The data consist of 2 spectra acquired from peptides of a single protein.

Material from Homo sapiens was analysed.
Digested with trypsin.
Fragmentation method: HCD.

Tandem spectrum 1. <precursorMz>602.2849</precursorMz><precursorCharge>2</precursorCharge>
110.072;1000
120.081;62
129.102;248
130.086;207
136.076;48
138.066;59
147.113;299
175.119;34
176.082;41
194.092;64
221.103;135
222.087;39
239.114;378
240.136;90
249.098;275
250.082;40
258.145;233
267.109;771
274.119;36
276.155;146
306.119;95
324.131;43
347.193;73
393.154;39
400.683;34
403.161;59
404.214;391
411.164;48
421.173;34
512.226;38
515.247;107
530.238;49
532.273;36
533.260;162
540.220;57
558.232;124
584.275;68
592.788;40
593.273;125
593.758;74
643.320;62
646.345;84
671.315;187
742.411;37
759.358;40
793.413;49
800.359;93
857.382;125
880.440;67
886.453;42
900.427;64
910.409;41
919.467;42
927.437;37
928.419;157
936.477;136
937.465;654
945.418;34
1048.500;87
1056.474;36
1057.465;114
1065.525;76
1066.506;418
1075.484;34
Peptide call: HEGSFIQ(deam)GAEK [high]
What each peak is: 110.072 Imm-H; 120.081 Imm-F; 129.102 y1-H2O; 130.086 y1-NH3; 147.113 y1; 239.114 a2; 249.098 b2-H2O; 258.145 y2-H2O; 267.109 b2; 276.155 y2; 306.119 b3-H2O; 324.131 b3; 347.193 y3; 393.154 b4-H2O; 400.683 b7++; 404.214 y4; 411.164 b4; 421.173 internal-EGSF; 515.247 y5-H2O; 530.238 a5; 533.260 y5; 540.220 b5-H2O; 558.232 b5; 643.320 a6; 646.345 y6; 671.315 b6; 793.413 y7; 800.359 b7; 857.382 b8; 880.440 y8; 900.427 a9; 910.409 b9-H2O; 928.419 b9; 937.465 y9; 1048.500 y10-H2O; 1057.465 b10; 1066.506 y10

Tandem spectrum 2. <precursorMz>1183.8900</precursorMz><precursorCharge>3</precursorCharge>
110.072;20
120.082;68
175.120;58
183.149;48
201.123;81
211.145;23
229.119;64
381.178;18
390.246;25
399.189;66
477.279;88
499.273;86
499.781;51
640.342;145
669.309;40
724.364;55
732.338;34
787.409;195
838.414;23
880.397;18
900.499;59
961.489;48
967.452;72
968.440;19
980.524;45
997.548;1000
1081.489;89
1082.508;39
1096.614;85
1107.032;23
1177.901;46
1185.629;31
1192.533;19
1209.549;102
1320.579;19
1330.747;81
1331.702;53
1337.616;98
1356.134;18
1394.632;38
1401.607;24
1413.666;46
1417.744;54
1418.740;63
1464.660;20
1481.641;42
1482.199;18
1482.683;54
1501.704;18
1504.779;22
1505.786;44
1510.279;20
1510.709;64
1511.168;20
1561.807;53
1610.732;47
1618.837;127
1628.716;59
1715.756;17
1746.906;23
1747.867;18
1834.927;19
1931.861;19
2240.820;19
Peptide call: DLTSLGHNENQQGSFSSQ(deam)GGSSFSVPIFYSSKR [high]
What each peak is: 110.072 Imm-H; 120.082 Imm-F; 175.120 y1; 183.149 internal-PI-CO; 201.123 a2; 211.145 internal-PI; 229.119 b2; 390.246 y3; 399.189 b4-H2O; 477.279 y4; 499.273 y8++; 640.342 y5; 669.309 b12++; 724.364 b7; 732.338 b14-H2O++; 787.409 y6; 838.414 b8; 900.499 y7; 967.452 b9; 980.524 y8-NH3; 997.548 y8; 1081.489 b10; 1096.614 y9; 1107.032 y21++; 1177.901 precursor-H2O+++; 1192.533 b11-NH3; 1209.549 b11; 1320.579 b12-NH3; 1337.616 b12; 1394.632 b13; 1413.666 y26++; 1417.744 y12; 1418.740 y12 iso1; 1464.660 b14-NH3; 1481.641 b14; 1482.199 y27++; 1501.704 y28-H2O++; 1504.779 y13; 1510.709 y28++; 1561.807 y14; 1610.732 y30++; 1618.837 y15; 1628.716 b15; 1715.756 b16; 1747.867 y16; 1834.927 y17; 1931.861 b18

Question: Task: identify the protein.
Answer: Complement component C6 (C6, P13671).

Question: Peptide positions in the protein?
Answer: DLTSLGHNENQQGSFSSQGGSSFSVPIFYSSKR (257-289), HEGSFIQGAEK (429-439).

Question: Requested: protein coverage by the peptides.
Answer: The peptides cover 44 of the 934 residues, i.e. 5%.